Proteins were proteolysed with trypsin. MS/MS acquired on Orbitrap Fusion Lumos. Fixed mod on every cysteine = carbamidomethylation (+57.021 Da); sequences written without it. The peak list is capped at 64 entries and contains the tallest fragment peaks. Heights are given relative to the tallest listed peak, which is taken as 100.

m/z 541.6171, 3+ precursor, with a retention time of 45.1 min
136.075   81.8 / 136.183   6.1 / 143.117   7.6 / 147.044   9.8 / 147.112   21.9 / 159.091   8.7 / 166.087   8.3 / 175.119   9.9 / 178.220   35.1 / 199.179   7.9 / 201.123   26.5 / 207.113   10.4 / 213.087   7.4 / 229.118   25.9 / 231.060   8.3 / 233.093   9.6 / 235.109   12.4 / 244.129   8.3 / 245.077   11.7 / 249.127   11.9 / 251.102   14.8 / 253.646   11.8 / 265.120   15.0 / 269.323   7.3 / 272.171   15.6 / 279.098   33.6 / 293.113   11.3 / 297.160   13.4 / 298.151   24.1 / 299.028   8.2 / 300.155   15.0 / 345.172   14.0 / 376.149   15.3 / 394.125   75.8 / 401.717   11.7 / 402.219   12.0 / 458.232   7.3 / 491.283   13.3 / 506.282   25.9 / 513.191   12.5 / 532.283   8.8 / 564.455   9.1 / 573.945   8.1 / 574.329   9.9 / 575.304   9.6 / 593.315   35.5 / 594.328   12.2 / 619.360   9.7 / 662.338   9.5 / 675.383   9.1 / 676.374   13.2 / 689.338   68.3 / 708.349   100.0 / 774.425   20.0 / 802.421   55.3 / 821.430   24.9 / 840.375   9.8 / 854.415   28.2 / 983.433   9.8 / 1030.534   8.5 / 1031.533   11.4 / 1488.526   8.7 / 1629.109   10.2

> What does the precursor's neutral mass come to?
The expression (m/z − 1.00728) × 3 evaluates to 1621.829 Da.

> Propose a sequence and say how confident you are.
SRPSFNLLDSPHPR
How sure: confident

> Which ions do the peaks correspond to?
175.119 = y1 | 253.646 = y4(2+) | 272.171 = y2 | 297.160 = y5(2+) | 345.172 = b6(2+) | 401.717 = b7(2+) | 402.219 = y7-H2O(2+) | 506.282 = y4 | 575.304 = b5 | 593.315 = y5 | 689.338 = b6 | 708.349 = y6 | 774.425 = a7 | 802.421 = b7 | 821.430 = y7 | 1030.534 = b9 | 1031.533 = y9-NH3

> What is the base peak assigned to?
m/z 708.349 is y6: the last 6 residues (DSPHPR), charge 1+.

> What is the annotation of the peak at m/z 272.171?
The signal at m/z 272.171 is annotated y2: the last 2 residues (PR), charge 1+.